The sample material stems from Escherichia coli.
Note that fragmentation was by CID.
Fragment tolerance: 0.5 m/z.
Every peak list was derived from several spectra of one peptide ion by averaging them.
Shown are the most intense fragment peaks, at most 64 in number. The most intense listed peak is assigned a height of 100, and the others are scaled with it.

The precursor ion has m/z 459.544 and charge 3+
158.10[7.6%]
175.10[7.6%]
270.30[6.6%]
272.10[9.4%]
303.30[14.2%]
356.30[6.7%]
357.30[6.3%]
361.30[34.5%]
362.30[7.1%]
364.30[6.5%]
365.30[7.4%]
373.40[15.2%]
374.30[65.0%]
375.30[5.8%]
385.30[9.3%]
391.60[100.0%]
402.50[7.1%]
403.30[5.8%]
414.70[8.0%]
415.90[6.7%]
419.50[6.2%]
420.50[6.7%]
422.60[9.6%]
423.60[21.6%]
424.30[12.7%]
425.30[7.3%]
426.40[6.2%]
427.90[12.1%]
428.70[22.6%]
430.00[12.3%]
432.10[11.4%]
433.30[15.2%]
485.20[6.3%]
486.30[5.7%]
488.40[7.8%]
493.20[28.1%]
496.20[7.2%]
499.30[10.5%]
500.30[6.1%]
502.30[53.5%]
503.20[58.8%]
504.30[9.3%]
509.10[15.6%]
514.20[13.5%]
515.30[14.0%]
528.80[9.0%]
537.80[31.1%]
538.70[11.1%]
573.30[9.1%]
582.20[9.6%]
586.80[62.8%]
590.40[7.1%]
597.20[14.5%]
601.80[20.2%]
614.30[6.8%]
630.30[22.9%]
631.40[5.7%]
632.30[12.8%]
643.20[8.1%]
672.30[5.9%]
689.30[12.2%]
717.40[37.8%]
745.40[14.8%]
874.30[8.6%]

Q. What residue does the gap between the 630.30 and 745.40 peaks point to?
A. Peak-to-peak difference 115.10; matches aspartate (D), residue mass 115.03.

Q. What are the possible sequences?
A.
1. RGFPGDDEEAQR [99%]

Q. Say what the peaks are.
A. 175.10 is y(1) | 303.30 is y(2) | 374.30 is y(3) | 503.20 is y(4) | 632.30 is y(5) | 432.10 is y(7)++ | 509.10 is y(9)++ | 582.20 is y(10)++ | 361.30 is b(3) | 515.30 is b(5) | 630.30 is b(6) | 745.40 is b(7) | 373.40 is b(7)++ | 874.30 is b(8) | 502.30 is b(9)++ | 537.80 is b(10)++ | 158.10 is y(1)-NH3 | 356.30 is y(3)-H2O | 485.20 is y(4)-H2O | 614.30 is y(5)-H2O | 573.30 is y(10)-H2O++ | 364.30 is b(7)-H2O++ | 428.70 is b(8)-H2O++ | 493.20 is b(9)-H2O++ | 528.80 is b(10)-H2O++ | 601.80 is b(11)++ or y(11)-H2O++ | 362.30 is b(3) 13C | 375.30 is y(3) 13C | 504.30 is y(4) 13C | 631.40 is b(6) 13C

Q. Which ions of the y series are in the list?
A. y1, y2, y3, y4, y5, y7, y9 and y10.

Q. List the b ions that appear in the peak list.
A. b3, b5, b6, b7, b8, b9 and b10.

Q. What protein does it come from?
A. Exodeoxyribonuclease III (xthA, P09030), residues 78 to 89.

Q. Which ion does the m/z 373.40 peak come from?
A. Assignment for m/z 373.40: b(7)++, i.e. the first 7 residues (RGFPGDD), charge 2+.